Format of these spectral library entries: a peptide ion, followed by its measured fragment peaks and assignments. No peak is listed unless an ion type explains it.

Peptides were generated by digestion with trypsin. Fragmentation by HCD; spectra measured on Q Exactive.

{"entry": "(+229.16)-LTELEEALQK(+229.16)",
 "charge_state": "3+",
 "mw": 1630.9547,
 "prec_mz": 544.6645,
 "productMz": [101.072,102.056,173.094,201.089,230.172,241.084,243.136,244.160,259.095,315.262,343.258,376.279,426.296,444.306,486.330,487.312,504.339,555.339,573.350,617.424,658.440,668.423,686.435,688.462,787.484,815.478,817.505,916.528,944.522,987.564,1015.561],
 "intensity": [7.3,66.8,4.6,3.9,47.4,13.4,5.0,13.4,11.9,8.9,20.2,91.6,4.3,16.8,9.6,42.3,99.4,6.6,100.0,34.3,12.2,4.5,70.6,13.7,10.7,84.3,4.2,13.2,52.6,4.9,18.4],
 "assignment": ["imm Q","imm E","int(EA-CO)","int(EA)","tag ion","int(EE-H2O)","int(EL)","y2-NH3(2+)","int(EE)","a1","b1","y1","b2-H2O","b2","y2-H2O","y2-NH3","y2","b3-H2O","b3","y3","a4","b4-H2O","b4","y4","a5","b5","y5","a6","b6","a7","b7"]}
P(correct): 99%

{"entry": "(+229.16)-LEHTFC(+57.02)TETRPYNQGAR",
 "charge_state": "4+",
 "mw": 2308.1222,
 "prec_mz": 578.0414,
 "productMz": [110.073,120.082,133.045,136.077,158.094,175.121,230.173,305.185,343.257,346.703,355.708,444.306,472.302,531.781,609.362,646.825,718.334,726.840,800.376,800.874,805.403,850.901,851.405],
 "intensity": [100.0,29.4,14.4,10.7,13.3,31.9,37.4,28.7,22.7,27.2,13.0,7.6,70.1,27.7,14.2,23.6,8.1,23.4,22.0,23.8,30.4,8.0,10.5],
 "assignment": ["imm H","imm F","imm C(cam)","imm Y","y1-NH3","y1","tag ion","b3(2+)","b1","b4-H2O(2+)","b4(2+)","a2","b2","y9(2+)","b3","y11(2+)","y12-NH3(2+)","y12(2+)","y13(2+)","y13(2+) M+1","y7","y14(2+)","y14(2+) M+1"]}
P(correct): 99%

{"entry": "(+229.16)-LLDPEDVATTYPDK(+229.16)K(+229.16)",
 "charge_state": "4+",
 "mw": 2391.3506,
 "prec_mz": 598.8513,
 "productMz": [102.056,136.077,187.110,215.105,227.105,230.173,315.262,342.133,343.258,367.274,376.279,424.788,456.342,473.315,554.847,571.371,605.372,655.896,668.425,682.408,691.412,797.467,912.496,945.624,1011.562],
 "intensity": [8.4,19.6,8.7,4.6,7.5,39.1,6.5,25.0,14.0,33.0,19.4,5.2,14.4,72.9,23.9,100.0,16.6,21.2,9.3,6.0,13.2,8.3,59.9,9.9,4.4],
 "assignment": ["imm E","imm Y","int(DV-CO)","int(DV)","int(PE)","tag ion","a1","int(DPE)","b1","y2(2+)","y1","y3(2+)","b2","y4(2+)","y5(2+)","b3","y6(2+)","y7(2+)","b4","y8-H2O(2+)","y8(2+)","b5","b6","y4","b7"]}
P(correct): 99%

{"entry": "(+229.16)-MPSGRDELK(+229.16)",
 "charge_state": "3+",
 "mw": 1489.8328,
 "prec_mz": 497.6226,
 "productMz": [102.056,230.173,333.220,361.214,376.280,489.365,517.299,545.295,557.314,565.828,618.411,733.434],
 "intensity": [7.2,100.0,7.3,21.6,54.9,17.8,6.7,15.8,4.8,17.6,9.2,5.8],
 "assignment": ["imm E","tag ion","a1","b1","y1","y2","y7(2+)","b3","y8-NH3(2+)","y8(2+)","y3","y4"]}
P(correct): 99%